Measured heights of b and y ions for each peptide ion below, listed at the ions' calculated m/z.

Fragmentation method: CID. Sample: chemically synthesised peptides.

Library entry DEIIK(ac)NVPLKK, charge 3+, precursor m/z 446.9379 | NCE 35
245.077 ... 19 b2
349.732 ... 2 y6++
358.161 ... 4 b3
427.735 ... 1 b7++
434.784 ... 24 y7++
485.345 ... 2 y4
491.326 ... 29 y8++
547.868 ... 100 y9++
612.390 ... 1 y10++

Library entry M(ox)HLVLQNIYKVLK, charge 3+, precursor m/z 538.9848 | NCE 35
199.596 ... 3 b3++
244.184 ... 2 y4++
249.131 ... 5 b4++
260.197 ... 6 y2
285.102 ... 17 b2
305.673 ... 5 b5++
325.715 ... 5 y5++
359.265 ... 9 y3
369.702 ... 13 b6++
382.257 ... 7 y6++
398.186 ... 20 b3
426.723 ... 23 b7++
439.279 ... 11 y7++
483.266 ... 15 b8++
487.360 ... 14 y4
497.254 ... 31 b4
503.308 ... 15 y8++
559.850 ... 21 y9++
564.797 ... 3 b9++
609.384 ... 44 y10++
610.338 ... 36 b5
628.845 ... 8 b10++
650.424 ... 80 y5
665.926 ... 100 y11++
678.379 ... 47 b11++
734.921 ... 29 b12++
738.397 ... 17 b6
763.508 ... 16 y6
852.440 ... 33 b7
877.551 ... 23 y7
965.524 ... 6 b8
1005.609 ... 2 y8
1128.587 ... 5 b9

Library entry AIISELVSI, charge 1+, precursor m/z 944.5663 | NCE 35
514.287 ... 9 b5
627.371 ... 31 b6
647.361 ... 3 y6
726.440 ... 100 b7
760.445 ... 2 y7
813.472 ... 45 b8

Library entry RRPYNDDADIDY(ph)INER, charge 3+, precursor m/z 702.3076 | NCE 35
287.166 ... 6 b4++
304.162 ... 4 y2
313.210 ... 10 b2
344.188 ... 11 b5++
387.663 ... 1 y5++
401.701 ... 70 b6++
410.262 ... 5 b3
418.204 ... 6 y3
459.215 ... 95 b7++
494.733 ... 18 b8++
501.718 ... 8 y7++
531.289 ... 10 y4
552.247 ... 100 b9++
559.232 ... 5 y8++
573.326 ... 12 b4
594.750 ... 13 y9++
608.789 ... 23 b10++
652.264 ... 7 y10++
666.302 ... 79 b11++
687.369 ... 52 b5
709.777 ... 2 y11++
774.318 ... 32 y5
787.817 ... 19 b12++
802.395 ... 8 b6
844.359 ... 5 b13++
848.330 ... 6 y13++
889.345 ... 28 y6
896.857 ... 36 y14++
901.381 ... 13 b14++
917.422 ... 13 b7
965.902 ... 25 b15++
974.907 ... 10 y15++
988.460 ... 4 b8
1002.429 ... 55 y7
1103.486 ... 2 b9
1117.456 ... 9 y8
1188.493 ... 31 y9
1216.571 ... 1 b10
1303.520 ... 18 y10

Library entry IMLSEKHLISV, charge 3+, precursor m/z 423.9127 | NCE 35
205.118 ... 5 y2
245.132 ... 9 b2
348.724 ... 2 y6++
456.761 ... 5 y8++
476.768 ... 4 b8++
513.303 ... 100 y9++
533.310 ... 4 b9++
568.345 ... 1 y5
576.826 ... 7 b10++
578.823 ... 29 y10++

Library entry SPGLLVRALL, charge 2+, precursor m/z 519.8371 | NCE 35
185.092 ... 7 b2
242.114 ... 13 b3
245.186 ... 4 y2
316.223 ... 2 y3
342.742 ... 2 y6++
355.198 ... 25 b4
362.229 ... 5 b7++
397.748 ... 21 b8++
399.284 ... 2 y7++
427.795 ... 3 y8++
454.290 ... 100 b9++
468.282 ... 30 b5
472.324 ... 22 y4
476.321 ... 24 y9++
567.350 ... 10 b6
571.393 ... 55 y5
684.477 ... 69 y6
723.451 ... 10 b7
794.488 ... 26 b8
797.561 ... 5 y7
854.582 ... 16 y8
907.572 ... 16 b9
951.635 ... 1 y9